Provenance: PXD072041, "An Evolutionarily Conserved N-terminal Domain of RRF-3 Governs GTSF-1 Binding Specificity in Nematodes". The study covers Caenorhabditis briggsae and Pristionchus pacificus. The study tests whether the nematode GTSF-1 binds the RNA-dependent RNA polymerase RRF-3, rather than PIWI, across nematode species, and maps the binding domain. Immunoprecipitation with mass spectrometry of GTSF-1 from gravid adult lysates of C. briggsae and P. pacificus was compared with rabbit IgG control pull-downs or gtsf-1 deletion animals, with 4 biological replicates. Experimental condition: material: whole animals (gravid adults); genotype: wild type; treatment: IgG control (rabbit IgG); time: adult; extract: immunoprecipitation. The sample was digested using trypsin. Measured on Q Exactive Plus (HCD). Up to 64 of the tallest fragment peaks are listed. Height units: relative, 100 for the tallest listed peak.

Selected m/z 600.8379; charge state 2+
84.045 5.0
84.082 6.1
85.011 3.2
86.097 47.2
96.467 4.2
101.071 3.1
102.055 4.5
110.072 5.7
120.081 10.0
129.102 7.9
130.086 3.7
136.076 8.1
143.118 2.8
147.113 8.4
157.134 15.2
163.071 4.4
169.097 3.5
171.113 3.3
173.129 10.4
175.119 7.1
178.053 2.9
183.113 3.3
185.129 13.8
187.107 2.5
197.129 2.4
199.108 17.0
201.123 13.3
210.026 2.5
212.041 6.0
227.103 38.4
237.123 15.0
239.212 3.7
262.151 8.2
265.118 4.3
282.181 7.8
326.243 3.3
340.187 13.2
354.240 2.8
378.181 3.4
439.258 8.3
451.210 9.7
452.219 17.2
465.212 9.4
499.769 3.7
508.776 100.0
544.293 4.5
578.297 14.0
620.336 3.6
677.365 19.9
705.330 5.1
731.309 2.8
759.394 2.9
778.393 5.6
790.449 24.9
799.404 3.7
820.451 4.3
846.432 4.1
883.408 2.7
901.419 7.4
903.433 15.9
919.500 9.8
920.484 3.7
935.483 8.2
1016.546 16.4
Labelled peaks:
| m/z | ion |
|---|---|
| 84.045 | Imm-E-H2O |
| 84.082 | Imm-K-NH3 |
| 86.097 | Imm-L/I |
| 102.055 | Imm-E |
| 129.102 | y1-H2O |
| 130.086 | y1-NH3 |
| 147.113 | y1 |
| 157.134 | a2 |
| 169.097 | AP internal |
| 185.129 | b2 |
| 199.108 | PE-CO internal |
| 201.123 | y2-NH3 |
| 227.103 | PE internal |
| 282.181 | b3 |
| 326.243 | IVL internal |
| 340.187 | PEI internal |
| 378.181 | y3 |
| 439.258 | PEIV internal |
| 465.212 | y4 |
| 499.769 | y9-H2O^2 |
| 508.776 | y9^2 |
| 544.293 | y10^2 |
| 578.297 | y5 |
| 677.365 | y6 |
| 790.449 | y7 |
| 919.500 | y8 |
| 1016.546 | y9 |
Peptide candidates:
1. IAPEIVLSC[+57.0215]AK: almost certain, 99%
PTMs: carbamidomethylation on C9; Intensity explained: 67%; Residues the ladder does not order: C9-A10